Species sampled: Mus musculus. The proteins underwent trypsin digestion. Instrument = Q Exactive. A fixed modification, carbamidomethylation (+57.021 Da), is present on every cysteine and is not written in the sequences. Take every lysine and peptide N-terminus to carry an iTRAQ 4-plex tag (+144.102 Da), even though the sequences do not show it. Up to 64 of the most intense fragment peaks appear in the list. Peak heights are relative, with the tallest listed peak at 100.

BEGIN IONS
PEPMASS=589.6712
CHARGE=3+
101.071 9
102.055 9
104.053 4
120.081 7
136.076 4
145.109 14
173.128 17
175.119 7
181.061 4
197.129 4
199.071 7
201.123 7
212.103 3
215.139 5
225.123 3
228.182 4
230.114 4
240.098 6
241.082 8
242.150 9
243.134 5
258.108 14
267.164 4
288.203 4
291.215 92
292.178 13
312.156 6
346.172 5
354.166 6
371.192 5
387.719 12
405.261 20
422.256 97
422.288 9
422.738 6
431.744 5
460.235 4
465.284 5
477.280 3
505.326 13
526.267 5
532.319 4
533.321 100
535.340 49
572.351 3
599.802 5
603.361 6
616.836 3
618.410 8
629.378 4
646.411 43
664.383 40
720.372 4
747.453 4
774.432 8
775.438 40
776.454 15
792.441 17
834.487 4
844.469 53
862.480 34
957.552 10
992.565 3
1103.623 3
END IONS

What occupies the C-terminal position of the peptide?
That is lysine (K).

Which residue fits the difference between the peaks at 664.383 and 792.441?
Gap of 128.058 observed, consistent with residue mass 128.059 for glutamine (Q).

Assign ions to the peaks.
mz,ion
101.071,Imm-Q
102.055,Imm-E
104.053,Imm-M
120.081,Imm-F
145.109,whole tag
173.128,int SL-CO
201.123,int SL
215.139,int LE-CO
225.123,int LE-H2O
230.114,int QE-CO
240.098,int QE-H2O
242.150,int LQ
243.134,int LE
258.108,int QE
291.215,y1
292.178,b1
371.192,int QLE
387.719,y5-H2O++
405.261,b2
422.256,y2
505.326,a3
533.321,b3
535.340,y3
618.410,a4
629.378,b4-NH3
646.411,b4
664.383,y4
774.432,y5-H2O
792.441,y5
834.487,a6
844.469,b6-H2O
862.480,b6
957.552,b7-H2O
992.565,y7
1103.623,b8

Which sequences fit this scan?
  FLQLESLQELMK | 99%

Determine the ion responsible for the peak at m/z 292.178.
The peak at m/z 292.178 is b1: the first residue (F), charge 1+.

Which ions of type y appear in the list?
y1, y2, y3, y4, y5 and y7.

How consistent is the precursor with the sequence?
The error is +1.5 ppm relative to the theoretical m/z of 589.6703.

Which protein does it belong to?
Golgi-specific brefeldin A-resistance guanine nucleotide exchange factor 1 (Gbf1, Q6DFZ1), residues 1125 to 1136.